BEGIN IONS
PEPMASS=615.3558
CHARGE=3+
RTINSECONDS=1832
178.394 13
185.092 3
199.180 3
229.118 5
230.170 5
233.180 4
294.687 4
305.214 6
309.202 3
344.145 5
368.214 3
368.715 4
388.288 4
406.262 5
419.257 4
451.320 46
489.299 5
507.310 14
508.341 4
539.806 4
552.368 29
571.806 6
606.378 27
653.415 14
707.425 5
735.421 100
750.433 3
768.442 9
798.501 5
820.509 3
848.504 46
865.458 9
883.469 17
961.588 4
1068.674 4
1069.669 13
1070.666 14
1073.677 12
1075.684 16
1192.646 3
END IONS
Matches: {"[+304.2071]-TTVEIIDDTTK[+304.2071]": "confident, 99%"}
Calculated mass: 1843.0436 Da; Precursor mass error: +1.1 ppm; Explained intensity: 73%; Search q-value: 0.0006; Protein match: Protein WHI3 (WHI3, P34761); Protein positions: 187-197; Protein's organism: Saccharomyces cerevisiae; Precursor neutral mass: 1843.046 Da; Order not fixed by the main ion series: none
Fragment matches: 229.118 int. VE; 305.214 cleaved tag; 344.145 int. IDD; 406.262 b1; 451.320 y1; 489.299 b2-H2O; 507.310 b2; 552.368 y2; 606.378 b3; 653.415 y3; 707.425 a4; 735.421 b4; 750.433 y4-H2O; 768.442 y4; 820.509 a5; 848.504 b5; 865.458 y5-H2O; 883.469 y5; 961.588 b6

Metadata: Material from Saccharomyces cerevisiae was analysed. Cells harvested by centrifugation, rinsed with 20% TCA, digested, TMT-labelled and multiplexed; proteome and phosphopeptide-enriched fractions analysed on Orbitrap Fusion Lumos and Orbitrap Eclipse. Digestion of the proteins employed trypsin. The data were collected using HCD fragmentation.